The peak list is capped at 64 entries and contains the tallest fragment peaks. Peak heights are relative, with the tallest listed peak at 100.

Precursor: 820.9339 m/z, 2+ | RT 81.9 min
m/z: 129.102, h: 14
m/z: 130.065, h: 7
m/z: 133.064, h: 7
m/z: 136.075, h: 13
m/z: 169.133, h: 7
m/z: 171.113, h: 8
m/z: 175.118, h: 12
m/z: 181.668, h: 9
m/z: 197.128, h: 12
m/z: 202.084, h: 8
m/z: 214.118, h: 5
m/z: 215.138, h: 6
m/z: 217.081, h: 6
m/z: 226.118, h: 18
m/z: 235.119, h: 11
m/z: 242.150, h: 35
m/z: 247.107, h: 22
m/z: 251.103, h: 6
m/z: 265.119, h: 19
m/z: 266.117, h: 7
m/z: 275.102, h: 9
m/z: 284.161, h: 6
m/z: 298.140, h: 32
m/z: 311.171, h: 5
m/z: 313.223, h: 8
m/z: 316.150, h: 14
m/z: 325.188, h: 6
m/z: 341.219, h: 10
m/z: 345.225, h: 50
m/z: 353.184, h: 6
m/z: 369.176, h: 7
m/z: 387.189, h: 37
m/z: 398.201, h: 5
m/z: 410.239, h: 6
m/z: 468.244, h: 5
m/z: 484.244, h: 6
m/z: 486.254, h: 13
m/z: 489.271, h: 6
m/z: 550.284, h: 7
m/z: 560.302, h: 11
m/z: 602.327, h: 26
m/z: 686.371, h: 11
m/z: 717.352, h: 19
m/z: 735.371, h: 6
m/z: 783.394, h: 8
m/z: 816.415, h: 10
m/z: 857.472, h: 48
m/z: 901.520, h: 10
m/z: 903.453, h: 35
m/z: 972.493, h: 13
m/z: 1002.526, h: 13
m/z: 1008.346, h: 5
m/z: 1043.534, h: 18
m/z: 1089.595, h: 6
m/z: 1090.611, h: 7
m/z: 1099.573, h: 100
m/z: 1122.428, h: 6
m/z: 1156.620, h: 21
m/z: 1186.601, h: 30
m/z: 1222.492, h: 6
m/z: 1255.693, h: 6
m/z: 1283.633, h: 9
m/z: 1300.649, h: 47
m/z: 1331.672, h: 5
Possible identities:
1. AGLVNSPVSVDAADGLR (prob. 0.99)
Elemental formula: C69H117N21O25; Mass error: +0.2 ppm; Share of listed intensity explained: 49%; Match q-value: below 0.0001; Source protein: Type-5 uracil-DNA glycosylase (udgB, P9WM53); Protein positions: 133-149; Stretches of unproven order: A1-L3, A12-D14, G15-L16
Interpreted peaks: 169.133 is int. PV-CO, 171.113 is int. GL, 175.118 is y1, 197.128 is int. PV, 202.084 is int. NS, 214.118 is int. VN, 242.150 is b3, 284.161 is int. SPV, 313.223 is a4, 341.219 is b4, 345.225 is y3, 398.201 is int. VNSP, 550.284 is y11^2, 602.327 is y6, 717.352 is y7, 816.415 is y8, 903.453 is y9, 1002.526 is y10, 1099.573 is y11, 1186.601 is y12, 1283.633 is y13-NH3, 1300.649 is y13
Likely also present: DTVAVIADPSIADQVK (2+), giving 217.081 is b2, 316.150 is b3, 387.189 is b4, 486.254 is b5, 560.302 is y5, 857.472 is y8, 972.493 is y9, 1043.534 is y10, 1156.620 is y11, 1255.693 is y12

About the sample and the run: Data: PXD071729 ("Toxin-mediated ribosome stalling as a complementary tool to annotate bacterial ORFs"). Sample: Mycobacterium tuberculosis H37Rv. The peptides come from proteins digested with trypsin. Source instrument: Orbitrap Eclipse.